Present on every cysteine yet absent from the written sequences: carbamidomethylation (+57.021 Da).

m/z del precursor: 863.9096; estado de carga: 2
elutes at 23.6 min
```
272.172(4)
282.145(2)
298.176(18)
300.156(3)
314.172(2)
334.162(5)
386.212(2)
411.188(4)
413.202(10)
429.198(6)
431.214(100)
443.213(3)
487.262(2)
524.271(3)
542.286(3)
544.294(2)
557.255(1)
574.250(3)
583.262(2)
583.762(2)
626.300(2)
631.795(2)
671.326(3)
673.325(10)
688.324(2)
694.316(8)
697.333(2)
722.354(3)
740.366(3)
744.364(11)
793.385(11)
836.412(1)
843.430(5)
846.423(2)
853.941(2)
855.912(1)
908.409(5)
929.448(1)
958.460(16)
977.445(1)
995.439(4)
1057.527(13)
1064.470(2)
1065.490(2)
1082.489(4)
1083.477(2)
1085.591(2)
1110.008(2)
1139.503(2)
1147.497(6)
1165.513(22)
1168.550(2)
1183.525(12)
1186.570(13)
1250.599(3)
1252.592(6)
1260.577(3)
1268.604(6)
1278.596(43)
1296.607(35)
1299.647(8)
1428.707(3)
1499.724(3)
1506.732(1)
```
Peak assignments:
  334.162 y3
  431.214 y4
  544.294 y5
  557.255 b6
  694.316 b7
  793.385 b8
  908.409 b9
  995.439 b10
  1082.489 b11
  1183.525 b12
  1296.607 b13
  697.333 b14++
  1506.732 b15
  413.202 y4-H2O
  977.445 b10-H2O
  1064.470 b11-H2O
  1165.513 b12-H2O
  583.262 b12-H2O++
  1278.596 b13-H2O
  688.324 b14-H2O++
  1268.604 a13
  298.176 PLS internal
  583.762 b12-H2O++ isotope
Call: AAEDAVHVDSSTIPLSD (99%)
Modifications: none
Chemical formula: C72H115N19O30
Calculated mass: 1725.8057 Da
Intensity explained: 64%
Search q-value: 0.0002
Source protein: Cytidylate kinase (cmk, Q1D557)
Organism: Myxococcus xanthus
Specificity: one end was not made by the enzyme

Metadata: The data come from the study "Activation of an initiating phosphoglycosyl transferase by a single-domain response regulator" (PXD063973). The sample was sourced from Myxococcus xanthus DK 1622. Experimental condition: strain: DK1622 background; material: cells. The digesting enzyme was trypsin. Mass spectrometer: Orbitrap Exploris 480. Fragmentation method: HCD.